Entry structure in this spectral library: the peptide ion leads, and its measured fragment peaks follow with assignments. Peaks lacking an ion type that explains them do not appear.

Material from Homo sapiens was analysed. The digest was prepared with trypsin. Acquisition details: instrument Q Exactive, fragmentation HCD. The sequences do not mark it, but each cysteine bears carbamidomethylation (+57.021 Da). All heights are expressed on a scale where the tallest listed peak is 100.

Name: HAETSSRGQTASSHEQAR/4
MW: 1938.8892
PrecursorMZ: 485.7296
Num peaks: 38
173.092 15 int. TA
175.119 16 y1+
181.108 32 a2+
201.086 13 int. AE
209.103 58 b2+
246.155 10 y2+
320.134 12 b3-H2O+
320.661 47 y5++
338.143 5 b3+
355.171 6 y6-H2O++
364.176 12 y6++
374.213 38 y3+
407.691 9 y7++
477.719 22 b9++
481.227 32 parent-H2O++++
481.475 27 parent-NH3++++
503.257 100 y4+
519.241 6 b10-H2O++
519.737 7 b10-NH3++
522.903 13 b15+++
528.246 20 b10++
534.924 15 y15+++
554.760 6 b11-H2O++
563.766 17 b11++
577.938 20 y16+++
598.277 14 b12-H2O++
601.615 45 y17+++
607.279 21 b12++
640.315 32 y5+
641.791 28 b13-H2O++
650.801 19 b13++
727.346 20 y6+
751.356 12 y14++
801.880 34 y15++
814.379 28 y7+
866.400 8 y16++
885.411 6 y8+
986.463 5 y9+
ID confidence: very high

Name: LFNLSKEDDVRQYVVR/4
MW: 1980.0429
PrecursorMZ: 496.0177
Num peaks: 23
157.108 9 y1-H2O+
158.092 8 y1-NH3+
173.128 15 int. LS-CO
175.119 52 y1+
183.113 8 int. LS-H2O
200.139 18 int. NL-CO
201.122 9 int. LS
216.134 5 int. SK
228.135 6 int. NL
233.165 34 a2+
261.160 7 b2+
262.118 17 int. FN
460.277 100 y7++
517.791 11 y8++
574.302 8 y14+++
575.300 11 y9++
623.326 7 y15+++
639.824 22 y10++
664.375 6 y5+
703.870 15 y11++
738.379 6 y12-H2O++
747.388 61 y12++
803.930 18 y13++
ID confidence: very high

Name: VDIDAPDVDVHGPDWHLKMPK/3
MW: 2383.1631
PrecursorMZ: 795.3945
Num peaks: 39
169.097 24 int. AP
187.072 15 int. DA
187.108 34 a2+
201.123 46 int. DI-CO
213.087 16 int. PD
215.102 70 b2+
226.154 17 y2-H2O+
229.118 63 int. DI
244.165 67 y2+
300.154 16 int. IDA
312.154 11 int. PDV
328.186 9 b3+
344.144 33 int. DID
375.205 35 y3+
415.181 33 int. DIDA
427.181 38 int. PDVD
443.214 20 b4+
486.255 9 a5+
503.305 15 y4+
514.250 10 b5+
526.251 13 int. PDVDV
616.385 9 y5+
663.309 22 int. PDVDVH
673.344 16 y11++
722.879 19 y12++
780.397 11 y13++
829.925 22 y14++
887.438 11 y15++
935.966 100 y16++
939.523 25 y7+
971.485 51 y17++
1020.492 11 y18-NH3++
1029.001 45 y18++
1085.535 20 y19++
1143.052 15 y20++
1151.603 17 y9+
1208.623 51 y10+
1345.684 36 y11+
1444.758 12 y12+
ID confidence: very high

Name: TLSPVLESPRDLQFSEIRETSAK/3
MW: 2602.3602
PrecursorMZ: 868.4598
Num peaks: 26
185.092 10 int. SP
187.144 97 a2+
197.128 16 b2-H2O+
201.123 9 y2-NH3+
215.139 53 b2+
242.149 8 int. LQ
284.160 18 b3-H2O+
302.170 19 b3+
768.072 78 y20+++
797.084 62 y21+++
804.460 10 y7+
862.456 9 parent-H2O+++
888.962 10 y15++
889.470 13 y15++ 13C
932.482 28 y16++
988.001 8 y17-H2O++
988.498 15 y17-NH3++
997.003 38 y17++
1045.030 12 y18-NH3++
1053.543 69 y18++
1103.078 27 y19++
1151.605 100 y20++
1167.601 10 y10+
1186.113 10 y21-H2O++
1186.610 18 y21-NH3++
1195.124 81 y21++
ID confidence: very high